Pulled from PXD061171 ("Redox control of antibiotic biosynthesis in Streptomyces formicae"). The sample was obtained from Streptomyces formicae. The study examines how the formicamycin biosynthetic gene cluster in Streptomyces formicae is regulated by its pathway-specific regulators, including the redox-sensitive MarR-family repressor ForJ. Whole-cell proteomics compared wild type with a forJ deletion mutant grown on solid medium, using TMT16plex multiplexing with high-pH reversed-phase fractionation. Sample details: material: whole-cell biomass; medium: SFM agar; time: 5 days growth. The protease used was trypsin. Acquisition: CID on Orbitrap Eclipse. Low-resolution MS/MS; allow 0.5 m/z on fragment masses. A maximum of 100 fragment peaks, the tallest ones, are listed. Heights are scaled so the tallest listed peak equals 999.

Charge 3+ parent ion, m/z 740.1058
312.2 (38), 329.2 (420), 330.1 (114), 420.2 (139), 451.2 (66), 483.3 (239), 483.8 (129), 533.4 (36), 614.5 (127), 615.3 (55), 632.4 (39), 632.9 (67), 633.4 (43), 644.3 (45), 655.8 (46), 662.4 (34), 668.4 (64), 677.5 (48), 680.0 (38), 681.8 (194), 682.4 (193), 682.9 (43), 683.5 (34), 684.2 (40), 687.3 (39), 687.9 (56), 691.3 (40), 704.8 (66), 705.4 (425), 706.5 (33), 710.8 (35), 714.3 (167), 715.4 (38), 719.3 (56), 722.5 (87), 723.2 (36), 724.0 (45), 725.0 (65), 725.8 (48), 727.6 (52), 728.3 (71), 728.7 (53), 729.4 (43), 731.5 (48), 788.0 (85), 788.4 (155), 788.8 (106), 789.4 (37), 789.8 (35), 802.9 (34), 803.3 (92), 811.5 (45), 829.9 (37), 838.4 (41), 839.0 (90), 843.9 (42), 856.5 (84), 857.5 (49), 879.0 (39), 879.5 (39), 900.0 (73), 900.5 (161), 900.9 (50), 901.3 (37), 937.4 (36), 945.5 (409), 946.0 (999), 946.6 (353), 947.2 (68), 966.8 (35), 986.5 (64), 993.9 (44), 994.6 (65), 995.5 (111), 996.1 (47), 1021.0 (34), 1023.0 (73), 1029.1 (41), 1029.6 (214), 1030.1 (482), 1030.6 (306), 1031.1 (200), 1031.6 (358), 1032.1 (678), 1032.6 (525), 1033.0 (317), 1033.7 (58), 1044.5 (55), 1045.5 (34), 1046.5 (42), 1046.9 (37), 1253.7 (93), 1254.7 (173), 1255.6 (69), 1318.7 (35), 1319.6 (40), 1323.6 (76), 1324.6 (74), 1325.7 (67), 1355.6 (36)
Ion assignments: 329.2 is y3 +GPR; 644.3 is y6 +TVD; 856.5 is y8 +LV; 1253.7 is y12; 900.5 is y14++ +LK[+304.2071]; 420.2 is b1 +[+304.2071]-D; 533.4 is b2 +L; 483.3 is b3++ +K[+304.2071]; 681.8 is b7++; 788.4 is b9++ +LV; 839.0 is b10++ +T; 946.0 is b12++ +VD; 857.5 is y8 13C
Rank 1: [+304.2071]-DLK[+304.2071]PSNVLVTVDGPR
Estimated confidence: 0.98
Elemental formula: C86[13C]14H170N22[15N]4O29
Calculated monoisotopic mass: 2217.2978 Da
Bond coverage: 7 of 14
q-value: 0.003
Taxon: Streptomyces formicae
Neutral mass: 2217.296 Da
Order taken from the database: P4-V7, L8-V9, V11-D12, G13-R15